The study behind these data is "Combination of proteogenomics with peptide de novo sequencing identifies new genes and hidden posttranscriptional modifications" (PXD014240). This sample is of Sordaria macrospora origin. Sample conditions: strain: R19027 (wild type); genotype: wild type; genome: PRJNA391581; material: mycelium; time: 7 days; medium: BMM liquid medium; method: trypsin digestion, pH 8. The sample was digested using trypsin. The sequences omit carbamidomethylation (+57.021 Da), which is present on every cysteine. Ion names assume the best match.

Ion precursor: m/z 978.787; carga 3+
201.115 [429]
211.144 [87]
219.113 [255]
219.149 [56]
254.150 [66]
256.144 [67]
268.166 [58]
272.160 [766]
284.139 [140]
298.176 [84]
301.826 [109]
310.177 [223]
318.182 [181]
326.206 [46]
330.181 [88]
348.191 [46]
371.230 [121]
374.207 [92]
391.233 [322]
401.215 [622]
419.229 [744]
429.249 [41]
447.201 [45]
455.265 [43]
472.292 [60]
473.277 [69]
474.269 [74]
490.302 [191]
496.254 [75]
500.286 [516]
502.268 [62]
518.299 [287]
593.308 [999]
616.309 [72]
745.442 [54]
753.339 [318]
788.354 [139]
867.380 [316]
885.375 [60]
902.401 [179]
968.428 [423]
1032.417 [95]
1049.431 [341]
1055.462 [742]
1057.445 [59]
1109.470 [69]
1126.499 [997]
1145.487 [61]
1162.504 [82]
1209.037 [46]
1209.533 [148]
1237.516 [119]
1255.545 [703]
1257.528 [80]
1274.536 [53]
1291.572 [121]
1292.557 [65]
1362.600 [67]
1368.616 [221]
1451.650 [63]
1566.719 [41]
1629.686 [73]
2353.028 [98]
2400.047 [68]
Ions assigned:
  593.31 y4
  1126.50 y9
  272.16 b3
  419.23 b4
  1055.46 y8
  1255.55 y10
  401.22 b4-H2O
  500.29 b5-H2O
  968.43 y7
  391.23 a4
  753.34 y5
  867.38 y6
  518.30 b5
  219.11 internal-AF
  310.18 y2
  1368.62 y11
  490.30 a5
  318.18 internal-VAF
  284.14 internal-PW
  1237.52 y10-H2O
  211.14 internal-PI
  298.18 internal-PIS
  496.25 y3
  1629.69 y13
  616.31 internal-PISGFN
  1109.47 y9-NH3
  2400.05 y21-NH3
  256.14 internal-PW-CO
  254.15 b3-H2O
  502.27 internal-PISGF
  1209.04 y21++
  447.20 internal-PWY
  1566.72 b15
Top candidate: TVAFVPISGFNGDNM(ox)LEASTNCPWYK 0.98
Mods: oxidation on M15
Formula: C131H192N32O41S2
Bonds covered: 14 of 25
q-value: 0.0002
Organism: Sordaria macrospora
Cleavage: one end was not made by the enzyme
Order not fixed by the main ion series: T1-A3, P6-D13, N14-M15, Y25-K26